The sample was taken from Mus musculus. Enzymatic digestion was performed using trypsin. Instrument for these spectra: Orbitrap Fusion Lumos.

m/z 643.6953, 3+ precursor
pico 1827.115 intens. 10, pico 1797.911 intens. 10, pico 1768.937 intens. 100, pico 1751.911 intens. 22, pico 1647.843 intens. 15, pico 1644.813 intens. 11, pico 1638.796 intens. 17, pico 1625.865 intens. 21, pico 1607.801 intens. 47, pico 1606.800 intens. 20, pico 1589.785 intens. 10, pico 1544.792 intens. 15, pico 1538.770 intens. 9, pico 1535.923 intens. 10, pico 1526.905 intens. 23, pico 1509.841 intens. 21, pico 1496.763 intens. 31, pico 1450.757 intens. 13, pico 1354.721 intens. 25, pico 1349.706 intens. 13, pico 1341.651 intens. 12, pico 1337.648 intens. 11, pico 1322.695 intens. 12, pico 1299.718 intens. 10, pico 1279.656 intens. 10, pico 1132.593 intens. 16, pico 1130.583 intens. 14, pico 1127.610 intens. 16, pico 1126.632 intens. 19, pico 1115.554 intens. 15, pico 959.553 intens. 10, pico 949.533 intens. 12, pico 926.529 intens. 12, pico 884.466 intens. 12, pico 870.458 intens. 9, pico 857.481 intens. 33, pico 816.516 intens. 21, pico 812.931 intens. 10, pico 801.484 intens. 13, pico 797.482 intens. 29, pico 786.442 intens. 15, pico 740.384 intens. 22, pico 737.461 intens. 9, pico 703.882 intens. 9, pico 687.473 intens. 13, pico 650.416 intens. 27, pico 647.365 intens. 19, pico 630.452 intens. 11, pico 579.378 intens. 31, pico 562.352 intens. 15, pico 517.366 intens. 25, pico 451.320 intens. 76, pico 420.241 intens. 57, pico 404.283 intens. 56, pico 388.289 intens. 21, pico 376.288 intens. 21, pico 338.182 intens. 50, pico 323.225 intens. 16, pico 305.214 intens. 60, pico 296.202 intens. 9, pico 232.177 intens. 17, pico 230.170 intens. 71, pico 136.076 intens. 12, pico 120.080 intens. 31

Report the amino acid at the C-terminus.
Lysine, written K.

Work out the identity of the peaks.
451.320  y1
579.378  y2
650.416  y3
797.482  y4
926.529  y5
1509.841  y10
420.241  b1
647.365  b3
1132.593  b7
1279.656  b8
562.352  y2-NH3
786.442  b4-NH3
857.481  b5-NH3
1115.554  b7-NH3
120.080  immonium F
305.214  whole tag

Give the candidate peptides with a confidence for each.
- [+304.2071]-DLNRAEEFAQK[+304.2071]	high

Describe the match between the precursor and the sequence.
The m/z should be 643.6944 in theory, so the error is +1.5 ppm.

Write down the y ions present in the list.
y1, y2, y3, y4, y5 and y10.